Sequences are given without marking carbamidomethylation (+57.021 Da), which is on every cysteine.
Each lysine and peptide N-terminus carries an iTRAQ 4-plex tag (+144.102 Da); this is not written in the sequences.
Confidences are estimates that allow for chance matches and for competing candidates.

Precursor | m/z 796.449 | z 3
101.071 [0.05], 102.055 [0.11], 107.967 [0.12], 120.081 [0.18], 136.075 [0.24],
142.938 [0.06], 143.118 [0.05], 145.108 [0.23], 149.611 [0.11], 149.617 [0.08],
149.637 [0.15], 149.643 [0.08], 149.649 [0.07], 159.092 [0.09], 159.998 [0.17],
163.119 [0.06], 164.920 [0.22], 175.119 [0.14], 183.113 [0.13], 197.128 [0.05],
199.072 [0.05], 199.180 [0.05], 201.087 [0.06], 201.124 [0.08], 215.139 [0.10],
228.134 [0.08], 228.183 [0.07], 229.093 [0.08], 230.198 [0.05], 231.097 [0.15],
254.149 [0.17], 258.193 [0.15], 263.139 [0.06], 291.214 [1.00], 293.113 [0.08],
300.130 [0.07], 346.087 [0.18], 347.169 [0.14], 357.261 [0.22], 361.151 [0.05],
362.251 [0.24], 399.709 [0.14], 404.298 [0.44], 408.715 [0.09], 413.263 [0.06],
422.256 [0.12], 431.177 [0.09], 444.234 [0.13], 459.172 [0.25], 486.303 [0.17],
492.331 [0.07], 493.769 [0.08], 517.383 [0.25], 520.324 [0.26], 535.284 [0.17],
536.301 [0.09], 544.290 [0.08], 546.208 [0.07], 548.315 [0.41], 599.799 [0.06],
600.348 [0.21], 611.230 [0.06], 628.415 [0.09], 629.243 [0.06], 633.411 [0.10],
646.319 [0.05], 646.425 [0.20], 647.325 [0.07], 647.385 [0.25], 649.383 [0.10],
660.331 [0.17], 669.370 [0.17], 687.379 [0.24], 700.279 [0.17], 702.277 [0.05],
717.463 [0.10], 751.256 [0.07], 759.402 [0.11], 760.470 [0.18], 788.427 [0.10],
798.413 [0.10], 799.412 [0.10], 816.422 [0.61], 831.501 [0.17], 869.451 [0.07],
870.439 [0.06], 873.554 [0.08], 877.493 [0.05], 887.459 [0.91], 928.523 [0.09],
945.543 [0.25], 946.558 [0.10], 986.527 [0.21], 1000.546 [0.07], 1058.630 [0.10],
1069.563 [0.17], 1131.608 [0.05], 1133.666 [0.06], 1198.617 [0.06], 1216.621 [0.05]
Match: IVENSEAVTEILNNAELLK
ID confidence: 0.99
Mods: only the fixed ones; Formula: C99[13C]6H179N25[15N]2O35; Matched intensity: 51%; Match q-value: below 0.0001; Measured neutral mass: 2386.325 Da; Order taken from the database: T9-E10
Identified fragments:
| m/z | ion |
|---|---|
| 102.055 | immonium E |
| 145.108 | tag ion |
| 183.113 | int VT-H2O |
| 201.087 | int EA |
| 201.124 | int VT |
| 228.134 | int LN |
| 229.093 | int NN |
| 230.198 | a1 |
| 231.097 | int TE |
| 258.193 | b1 |
| 291.214 | y1 |
| 300.130 | int NNA |
| 357.261 | b2 |
| 404.298 | y2 |
| 486.303 | b3 |
| 517.383 | y3 |
| 600.348 | b4 |
| 628.415 | y4-H2O |
| 646.425 | y4 |
| 669.370 | b5-H2O |
| 687.379 | b5 |
| 717.463 | y5 |
| 788.427 | a6 |
| 798.413 | b6-H2O |
| 799.412 | b6-H2O M+1 |
| 816.422 | b6 |
| 831.501 | y6 |
| 869.451 | b7-H2O |
| 870.439 | b7-NH3 |
| 887.459 | b7 |
| 928.523 | y7-NH3 |
| 945.543 | y7 |
| 986.527 | b8 |
| 1058.630 | y8 |
| 1069.563 | b9-H2O |
| 1198.617 | b10-H2O |
| 1216.621 | b10 |

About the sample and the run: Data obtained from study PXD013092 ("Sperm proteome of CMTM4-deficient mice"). The sample originates from Mus musculus. The sample: material: sperm; itraq mix: Cmtm4 knockout and wild type. Protein digestion was performed with trypsin. The spectra were recorded on Q Exactive.